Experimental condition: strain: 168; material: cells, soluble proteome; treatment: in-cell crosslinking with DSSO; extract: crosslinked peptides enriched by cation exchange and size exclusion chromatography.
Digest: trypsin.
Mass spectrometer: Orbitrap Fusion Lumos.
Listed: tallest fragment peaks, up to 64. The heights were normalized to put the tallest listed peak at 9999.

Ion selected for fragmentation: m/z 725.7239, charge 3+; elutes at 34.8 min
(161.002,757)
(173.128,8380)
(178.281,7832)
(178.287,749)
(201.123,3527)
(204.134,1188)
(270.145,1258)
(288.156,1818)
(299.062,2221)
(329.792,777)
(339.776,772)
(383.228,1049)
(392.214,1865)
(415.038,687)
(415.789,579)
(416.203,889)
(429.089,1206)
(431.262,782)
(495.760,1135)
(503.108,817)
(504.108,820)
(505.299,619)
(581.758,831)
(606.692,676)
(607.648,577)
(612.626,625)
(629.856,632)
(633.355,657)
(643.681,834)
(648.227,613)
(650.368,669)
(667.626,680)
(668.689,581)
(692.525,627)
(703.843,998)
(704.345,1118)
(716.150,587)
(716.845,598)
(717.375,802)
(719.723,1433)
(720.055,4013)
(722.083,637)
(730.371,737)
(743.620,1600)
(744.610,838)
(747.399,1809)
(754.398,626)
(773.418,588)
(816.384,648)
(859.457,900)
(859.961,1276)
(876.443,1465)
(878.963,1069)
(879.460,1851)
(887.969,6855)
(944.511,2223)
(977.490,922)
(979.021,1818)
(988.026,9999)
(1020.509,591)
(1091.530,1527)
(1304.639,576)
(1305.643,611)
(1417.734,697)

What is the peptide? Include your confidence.
SISLGTAKINVNTENQISSAK, probability 0.99

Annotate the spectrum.
392.214,y4+
505.299,y5+
633.355,y6+
747.399,y7+
876.443,y8+
977.490,y9+
1091.530,y10+
1304.639,y12+
1417.734,y13+
773.418,y14++
859.457,y16++
887.969,y17++
944.511,y18++
988.026,y19++
201.123,b2+
288.156,b3+
650.368,b13++
730.371,y7-NH3+
878.963,y17-H2O++
879.460,y17-NH3++
979.021,y19-H2O++
270.145,b3-H2O+
383.228,b4-H2O+
173.128,a2+
719.723,parent-H2O+++
720.055,parent-NH3+++
859.961,y16++ isotope
1305.643,y12+ isotope